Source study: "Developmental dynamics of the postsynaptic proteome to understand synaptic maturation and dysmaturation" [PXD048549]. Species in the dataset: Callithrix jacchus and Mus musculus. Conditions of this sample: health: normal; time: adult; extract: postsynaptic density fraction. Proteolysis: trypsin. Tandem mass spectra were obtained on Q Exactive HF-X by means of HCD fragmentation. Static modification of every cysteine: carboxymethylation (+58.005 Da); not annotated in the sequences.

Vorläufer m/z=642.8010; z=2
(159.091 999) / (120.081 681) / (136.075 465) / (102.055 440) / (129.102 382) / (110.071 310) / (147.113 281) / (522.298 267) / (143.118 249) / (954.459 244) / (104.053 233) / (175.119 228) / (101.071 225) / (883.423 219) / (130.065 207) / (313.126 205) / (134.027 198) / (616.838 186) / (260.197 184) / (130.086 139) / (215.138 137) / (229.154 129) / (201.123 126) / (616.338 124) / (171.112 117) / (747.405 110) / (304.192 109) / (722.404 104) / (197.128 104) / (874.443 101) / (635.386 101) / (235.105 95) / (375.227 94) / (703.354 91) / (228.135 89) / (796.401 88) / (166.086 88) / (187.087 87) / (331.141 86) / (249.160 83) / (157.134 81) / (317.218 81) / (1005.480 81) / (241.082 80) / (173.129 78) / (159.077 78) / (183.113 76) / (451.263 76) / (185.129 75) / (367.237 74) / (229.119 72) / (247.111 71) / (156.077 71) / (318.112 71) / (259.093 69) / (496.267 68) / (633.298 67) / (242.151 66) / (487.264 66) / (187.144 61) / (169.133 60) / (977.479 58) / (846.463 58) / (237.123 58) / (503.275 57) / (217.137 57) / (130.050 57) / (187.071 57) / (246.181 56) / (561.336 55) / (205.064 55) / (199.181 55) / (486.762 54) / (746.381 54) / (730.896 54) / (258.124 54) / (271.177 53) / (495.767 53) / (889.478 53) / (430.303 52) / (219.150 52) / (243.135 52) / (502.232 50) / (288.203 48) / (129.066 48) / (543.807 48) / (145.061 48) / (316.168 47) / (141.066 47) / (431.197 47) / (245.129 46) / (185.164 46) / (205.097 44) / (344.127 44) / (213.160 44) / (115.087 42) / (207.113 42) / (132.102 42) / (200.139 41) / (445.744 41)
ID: GSWACSIFDLK, probability 0.99
Monoisotopic mass: 1283.5856 Da
Share of listed intensity explained: 33%
Bond coverage: 8 of 10
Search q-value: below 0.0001
Fragment annotation: imm(F) = 120.081; y1-H2O = 129.102; y1-NH3 = 130.086; b2 = 145.061; y1 = 147.113; imm(W) = 159.091; y2 = 260.197; b3-H2O = 313.126; b3 = 331.141; y3 = 375.227; y4 = 522.298; y6 = 722.404; y7 = 883.423; y8 = 954.459
Probably co-isolated: RPIAQWHTLQVEEEVDAMLAVK/4 at m/z 641.59, with y2 = 246.181; y3 = 317.218; y4 = 430.303; y7 = 747.405; b7 = 889.478